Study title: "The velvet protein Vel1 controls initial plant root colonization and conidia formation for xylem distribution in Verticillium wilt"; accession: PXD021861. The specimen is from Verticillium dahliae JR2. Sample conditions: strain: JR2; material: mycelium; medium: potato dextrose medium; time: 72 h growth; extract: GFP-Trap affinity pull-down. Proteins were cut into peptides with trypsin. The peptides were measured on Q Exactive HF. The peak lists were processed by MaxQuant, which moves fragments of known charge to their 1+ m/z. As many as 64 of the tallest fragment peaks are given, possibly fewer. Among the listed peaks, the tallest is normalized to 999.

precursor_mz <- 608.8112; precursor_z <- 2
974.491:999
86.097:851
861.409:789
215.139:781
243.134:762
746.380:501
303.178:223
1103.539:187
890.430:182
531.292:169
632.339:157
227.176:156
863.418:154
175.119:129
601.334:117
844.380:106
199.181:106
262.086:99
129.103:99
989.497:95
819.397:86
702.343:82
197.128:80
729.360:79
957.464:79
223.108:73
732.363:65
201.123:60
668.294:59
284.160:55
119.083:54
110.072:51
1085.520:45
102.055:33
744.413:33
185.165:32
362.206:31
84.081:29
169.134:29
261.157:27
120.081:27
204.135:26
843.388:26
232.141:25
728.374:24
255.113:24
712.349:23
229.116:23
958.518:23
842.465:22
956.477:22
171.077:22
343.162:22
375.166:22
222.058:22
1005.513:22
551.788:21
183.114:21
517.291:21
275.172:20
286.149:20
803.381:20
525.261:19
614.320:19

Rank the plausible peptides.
{"IEIDNTVEQR": "near certain"}

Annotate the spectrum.
86.097 imm L/I, 102.055 imm E, 175.119 y1, 183.114 internal-TV-H2O, 201.123 internal-TV, 215.139 a2, 243.134 b2, 286.149 y2-NH3, 303.178 y2, 343.162 internal-IDN, 531.292 y4, 632.339 y5, 728.374 y6-H2O, 729.360 y6-NH3, 746.380 y6, 844.380 y7-NH3, 861.409 y7, 956.477 y8-H2O, 957.464 y8-NH3, 974.491 y8, 1085.520 y9-H2O, 1103.539 y9

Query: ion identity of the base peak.
You are looking at y8 at m/z 974.491, which corresponds to the last 8 residues (IDNTVEQR), charge 1+.

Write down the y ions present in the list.
y1, y2, y4, y5, y6, y7, y8 and y9.

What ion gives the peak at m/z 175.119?
m/z 175.119 represents y1, namely the last residue (R), charge 1+.